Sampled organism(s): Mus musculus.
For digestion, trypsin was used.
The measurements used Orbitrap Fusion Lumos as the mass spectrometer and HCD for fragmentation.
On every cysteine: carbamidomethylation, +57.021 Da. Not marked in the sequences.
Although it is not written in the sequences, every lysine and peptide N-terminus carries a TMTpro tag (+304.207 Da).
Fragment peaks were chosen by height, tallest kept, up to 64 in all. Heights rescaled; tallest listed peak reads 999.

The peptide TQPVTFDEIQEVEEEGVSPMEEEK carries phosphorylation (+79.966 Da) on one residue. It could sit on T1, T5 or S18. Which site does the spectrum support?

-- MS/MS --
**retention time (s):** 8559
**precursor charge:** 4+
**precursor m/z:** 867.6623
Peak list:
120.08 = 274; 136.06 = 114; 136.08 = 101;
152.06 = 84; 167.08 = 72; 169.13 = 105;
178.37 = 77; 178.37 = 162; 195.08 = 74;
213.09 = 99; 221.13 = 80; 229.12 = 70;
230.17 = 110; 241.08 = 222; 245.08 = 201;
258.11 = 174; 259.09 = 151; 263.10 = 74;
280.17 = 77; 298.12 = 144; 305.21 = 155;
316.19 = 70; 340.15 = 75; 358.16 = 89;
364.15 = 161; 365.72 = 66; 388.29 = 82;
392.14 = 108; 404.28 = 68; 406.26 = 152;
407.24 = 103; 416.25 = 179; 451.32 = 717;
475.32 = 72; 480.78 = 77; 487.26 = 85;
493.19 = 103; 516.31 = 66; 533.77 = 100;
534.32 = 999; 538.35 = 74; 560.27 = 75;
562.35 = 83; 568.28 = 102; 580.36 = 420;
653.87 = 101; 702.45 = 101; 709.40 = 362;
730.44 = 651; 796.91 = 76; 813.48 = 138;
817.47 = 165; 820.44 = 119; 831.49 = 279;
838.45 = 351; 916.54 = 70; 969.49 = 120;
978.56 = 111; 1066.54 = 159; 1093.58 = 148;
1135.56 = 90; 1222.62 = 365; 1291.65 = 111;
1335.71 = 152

b5 at 831.49, b8 at 1222.62 and b9 at 1335.71: consistent with S18, not with T5. The modification must be on S18, not on T1, to fit b2 at 534.32, b4 at 730.44 and b8 at 1222.62. Modified at S18: TQPVTFDEIQEVEEEGVS[+79.9663]PMEEEK.

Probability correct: 99%
Peak annotations: {"y1": 451.32, "y2": 580.36, "y3": 709.40, "y4": 838.45, "y5": 969.49, "y6": 1066.54, "y6^2": 533.77, "b1": 406.26, "b2": 534.32, "b4": 730.44, "b5": 831.49, "b6": 978.56, "b7": 1093.58, "b8": 1222.62, "b9": 1335.71, "y2-H2O": 562.35, "y4-H2O": 820.44, "y7-H3PO4": 1135.56, "y7-H3PO4^2": 568.28, "y9-H3PO4": 1291.65, "b2-H2O": 516.31, "b5-H2O": 813.48, "a4": 702.45, "EV internal": 229.12, "EE-H2O internal": 241.08, "DE internal": 245.08, "QE internal": 258.11, "EE internal": 259.09, "FD internal": 263.10, "DEI-H2O internal": 340.15, "DEI internal": 358.16, "TFD internal": 364.15, "FDE internal": 392.14, "TFDE internal": 493.19, "PVTFD internal": 560.27, "imm. F": 120.08, "cleaved tag": 305.21}